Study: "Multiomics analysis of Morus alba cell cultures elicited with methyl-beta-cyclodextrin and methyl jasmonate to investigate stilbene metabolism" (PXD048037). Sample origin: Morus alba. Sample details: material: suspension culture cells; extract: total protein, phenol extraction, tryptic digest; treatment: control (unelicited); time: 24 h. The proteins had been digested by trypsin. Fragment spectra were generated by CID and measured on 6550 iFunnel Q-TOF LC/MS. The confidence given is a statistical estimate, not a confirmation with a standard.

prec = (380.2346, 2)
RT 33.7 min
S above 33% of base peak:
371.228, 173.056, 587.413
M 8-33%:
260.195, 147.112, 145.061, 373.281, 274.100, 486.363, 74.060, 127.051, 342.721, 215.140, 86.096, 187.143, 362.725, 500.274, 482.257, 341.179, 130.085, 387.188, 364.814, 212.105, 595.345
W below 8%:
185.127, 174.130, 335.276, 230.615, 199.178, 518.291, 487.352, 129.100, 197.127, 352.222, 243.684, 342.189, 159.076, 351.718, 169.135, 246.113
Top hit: SGELLIK
Probability correct: 35%
Close rivals: GDTILIK (35%)
Measured neutral mass: 758.455 Da
Annotation under the best match:
parent-H2O^2 371.228
y2 260.195
y1 147.112
b2 145.061
y3 373.281
b3 274.100
y4 486.363
b2-H2O 127.051
immonium L/I 86.096
b5 500.274
b5-H2O 482.257
y1-NH3 130.085
b4 387.188
b6-H2O 595.345
y4^2 243.684
a3 246.113